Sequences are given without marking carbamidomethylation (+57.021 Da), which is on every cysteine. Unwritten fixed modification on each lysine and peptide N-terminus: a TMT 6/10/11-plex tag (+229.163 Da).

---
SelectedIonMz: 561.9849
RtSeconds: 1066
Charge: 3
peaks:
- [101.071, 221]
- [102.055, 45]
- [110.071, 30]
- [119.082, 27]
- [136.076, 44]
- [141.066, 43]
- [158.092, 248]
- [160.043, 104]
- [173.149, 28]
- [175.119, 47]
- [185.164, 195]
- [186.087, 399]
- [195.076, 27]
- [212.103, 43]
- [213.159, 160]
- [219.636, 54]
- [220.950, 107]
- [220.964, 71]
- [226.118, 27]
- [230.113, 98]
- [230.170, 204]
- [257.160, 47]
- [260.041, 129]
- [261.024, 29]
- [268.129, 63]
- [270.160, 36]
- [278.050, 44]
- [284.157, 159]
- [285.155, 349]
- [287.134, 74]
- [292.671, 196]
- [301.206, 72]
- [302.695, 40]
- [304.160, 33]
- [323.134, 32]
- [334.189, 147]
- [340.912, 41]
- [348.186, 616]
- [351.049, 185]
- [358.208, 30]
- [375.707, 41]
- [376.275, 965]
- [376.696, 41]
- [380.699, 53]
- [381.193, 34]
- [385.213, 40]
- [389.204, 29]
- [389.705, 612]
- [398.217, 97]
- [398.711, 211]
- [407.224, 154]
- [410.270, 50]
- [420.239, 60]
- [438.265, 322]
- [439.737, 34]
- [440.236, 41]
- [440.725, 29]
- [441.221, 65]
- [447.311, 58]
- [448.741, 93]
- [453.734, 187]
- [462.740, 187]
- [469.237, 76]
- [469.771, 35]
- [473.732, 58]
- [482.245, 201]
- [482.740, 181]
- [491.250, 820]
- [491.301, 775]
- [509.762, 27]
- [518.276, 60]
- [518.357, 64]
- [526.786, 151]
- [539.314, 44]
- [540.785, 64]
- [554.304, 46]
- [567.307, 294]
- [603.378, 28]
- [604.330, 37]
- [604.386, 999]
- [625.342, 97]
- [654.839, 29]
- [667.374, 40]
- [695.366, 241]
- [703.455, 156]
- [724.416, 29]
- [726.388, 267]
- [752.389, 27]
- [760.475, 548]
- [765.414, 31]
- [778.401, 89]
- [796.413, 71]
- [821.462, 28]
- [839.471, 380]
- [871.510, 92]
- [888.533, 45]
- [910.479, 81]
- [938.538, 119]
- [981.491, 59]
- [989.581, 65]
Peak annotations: 376.275 y1, 491.301 y2, 604.386 y3, 302.695 y3²⁺, 703.455 y4, 760.475 y5, 888.533 y6, 989.581 y7, 301.206 b1, 438.265 b2, 219.636 b2²⁺, 567.307 b3, 284.157 b3²⁺, 695.366 b4, 348.186 b4²⁺, 796.413 b5, 398.711 b5²⁺, 462.740 b6²⁺, 981.491 b7, 491.250 b7²⁺, 540.785 b8²⁺, 654.839 b10²⁺, 871.510 y6-NH3, 778.401 b5-H2O, 389.705 b5-H2O²⁺, 453.734 b6-H2O²⁺, 482.245 b7-H2O²⁺, 482.740 b7-NH3²⁺, 410.270 a2, 539.314 a3, 667.374 a4, 158.092 internal QG-CO, 185.164 internal VL-CO, 186.087 internal QG, 212.103 internal QT-H2O, 213.159 internal VL, 230.113 internal QT, 285.155 internal QGV, 287.134 internal TQG, 101.071 imm Q, 102.055 imm E, 110.071 imm H, 230.170 intact tag
Sequences that fit:
1) AHEQTQGVLDK (0.99)
Elemental formula: C67[13C]8H124N18[15N]2O23; Calculated mass: 1682.9357 Da; Matched intensity: 72%

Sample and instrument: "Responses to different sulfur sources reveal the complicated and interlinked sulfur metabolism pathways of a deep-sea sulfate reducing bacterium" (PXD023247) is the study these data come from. Species: Oceanidesulfovibrio marinus. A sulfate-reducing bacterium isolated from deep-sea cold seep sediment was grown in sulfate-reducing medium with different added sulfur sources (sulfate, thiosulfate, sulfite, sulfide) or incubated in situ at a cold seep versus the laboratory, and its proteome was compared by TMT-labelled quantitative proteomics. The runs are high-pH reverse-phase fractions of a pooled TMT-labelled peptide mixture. Conditions of this sample: run type: fraction series; strain: CS1; material: cells. Proteins were digested with trypsin. Instrument: Q Exactive Plus; fragmentation: HCD.